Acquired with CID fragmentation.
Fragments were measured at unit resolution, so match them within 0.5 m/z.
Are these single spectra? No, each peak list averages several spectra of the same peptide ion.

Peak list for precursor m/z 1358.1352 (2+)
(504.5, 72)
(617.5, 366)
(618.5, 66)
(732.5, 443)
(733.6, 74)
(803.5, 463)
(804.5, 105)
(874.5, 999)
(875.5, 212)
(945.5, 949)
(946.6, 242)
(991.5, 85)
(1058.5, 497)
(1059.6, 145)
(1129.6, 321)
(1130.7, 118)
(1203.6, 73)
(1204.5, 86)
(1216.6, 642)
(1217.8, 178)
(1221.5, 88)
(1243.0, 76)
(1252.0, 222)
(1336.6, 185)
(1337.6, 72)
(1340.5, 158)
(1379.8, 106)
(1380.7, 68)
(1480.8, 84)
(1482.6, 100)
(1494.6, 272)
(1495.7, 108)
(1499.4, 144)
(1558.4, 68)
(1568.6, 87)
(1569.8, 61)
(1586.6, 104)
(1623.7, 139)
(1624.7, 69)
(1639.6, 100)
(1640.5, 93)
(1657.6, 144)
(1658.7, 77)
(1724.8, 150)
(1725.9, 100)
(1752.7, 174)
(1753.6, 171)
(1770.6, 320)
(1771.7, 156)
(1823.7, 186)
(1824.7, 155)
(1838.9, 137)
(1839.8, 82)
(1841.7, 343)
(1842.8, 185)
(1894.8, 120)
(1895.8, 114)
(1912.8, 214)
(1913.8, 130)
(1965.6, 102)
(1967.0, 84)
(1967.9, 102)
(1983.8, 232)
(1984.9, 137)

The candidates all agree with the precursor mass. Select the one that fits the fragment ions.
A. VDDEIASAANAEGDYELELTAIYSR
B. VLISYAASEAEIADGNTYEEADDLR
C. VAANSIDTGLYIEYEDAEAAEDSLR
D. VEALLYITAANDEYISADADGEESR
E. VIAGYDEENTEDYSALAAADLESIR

The answer is E, VIAGYDEENTEDYSALAAADLESIR. Count the b and y ions that match: 1 for A, 1 for B, 1 for C, 1 for D and 26 for E.

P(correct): 0.99
Fragment ions: {"y8": 874.5, "y9": 945.5, "y12": 1216.6, "y10": 1058.5, "y7": 803.5, "y6": 732.5, "y5": 617.5, "b17": 1841.7, "y11": 1129.6, "b16": 1770.6, "y14": 1494.6, "y9 isotope": 946.6, "b19": 1983.8, "y23++": 1252.0, "b18": 1912.8, "y8 isotope": 875.5, "b17-H2O": 1823.7, "b17 isotope": 1842.8, "b12": 1336.6, "b16-H2O": 1752.7, "b16-H2O isotope": 1753.6, "b16 isotope": 1771.7, "b17-H2O isotope": 1824.7, "y16": 1724.8, "y10 isotope": 1059.6, "b15": 1657.6, "b13": 1499.4, "y15": 1623.7, "y17": 1838.9, "b19 isotope": 1984.9, "b18 isotope": 1913.8, "b18-H2O": 1894.8, "y11 isotope": 1130.7, "y14 isotope": 1495.7, "y13": 1379.8, "y7 isotope": 804.5, "b14": 1586.6, "b15-H2O": 1639.6, "y16 isotope": 1725.9, "b13-NH3": 1482.6, "b15-H2O isotope": 1640.5, "b11": 1221.5, "b14-H2O": 1568.6, "b11-NH3": 1204.5, "b9": 991.5, "y17 isotope": 1839.8, "b15 isotope": 1658.7, "y23-H2O++": 1243.0, "y6 isotope": 733.6, "b11-H2O": 1203.6, "b12 isotope": 1337.6, "y15 isotope": 1624.7, "y13 isotope": 1380.7, "y5 isotope": 618.5}